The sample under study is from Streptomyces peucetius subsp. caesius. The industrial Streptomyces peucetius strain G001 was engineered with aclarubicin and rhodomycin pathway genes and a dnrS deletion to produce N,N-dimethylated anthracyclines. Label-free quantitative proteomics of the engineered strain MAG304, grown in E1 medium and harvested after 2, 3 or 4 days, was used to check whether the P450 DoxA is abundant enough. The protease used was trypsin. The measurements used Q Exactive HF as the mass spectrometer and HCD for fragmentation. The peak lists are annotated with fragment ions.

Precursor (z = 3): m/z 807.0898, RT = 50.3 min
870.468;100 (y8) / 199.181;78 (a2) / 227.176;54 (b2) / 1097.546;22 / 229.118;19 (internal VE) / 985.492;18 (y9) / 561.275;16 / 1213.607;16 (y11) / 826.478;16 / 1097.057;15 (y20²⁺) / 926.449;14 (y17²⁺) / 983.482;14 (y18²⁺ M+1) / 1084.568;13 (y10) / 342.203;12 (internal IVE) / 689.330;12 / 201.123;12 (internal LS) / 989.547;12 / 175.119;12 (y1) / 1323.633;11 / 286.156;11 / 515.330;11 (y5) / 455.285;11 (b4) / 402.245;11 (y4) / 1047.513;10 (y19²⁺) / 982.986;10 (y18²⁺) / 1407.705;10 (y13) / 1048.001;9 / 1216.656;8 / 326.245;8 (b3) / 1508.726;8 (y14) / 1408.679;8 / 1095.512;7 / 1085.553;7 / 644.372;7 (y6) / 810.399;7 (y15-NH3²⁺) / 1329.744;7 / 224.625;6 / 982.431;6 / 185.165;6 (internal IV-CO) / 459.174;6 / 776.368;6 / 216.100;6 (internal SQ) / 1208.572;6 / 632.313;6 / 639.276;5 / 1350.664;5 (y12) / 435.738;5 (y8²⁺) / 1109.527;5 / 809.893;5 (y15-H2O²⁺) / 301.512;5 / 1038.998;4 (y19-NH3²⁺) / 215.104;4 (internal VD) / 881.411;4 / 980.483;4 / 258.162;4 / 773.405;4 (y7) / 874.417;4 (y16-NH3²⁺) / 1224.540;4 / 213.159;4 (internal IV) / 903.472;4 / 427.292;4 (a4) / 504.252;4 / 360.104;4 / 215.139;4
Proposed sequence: IIVELSQQTGHEVDPEELGGLR (very strong, 99%)
PTMs: none
Theoretical neutral mass: 2418.2391 Da
Intensity explained: 69%
Observed mass: 2418.248 Da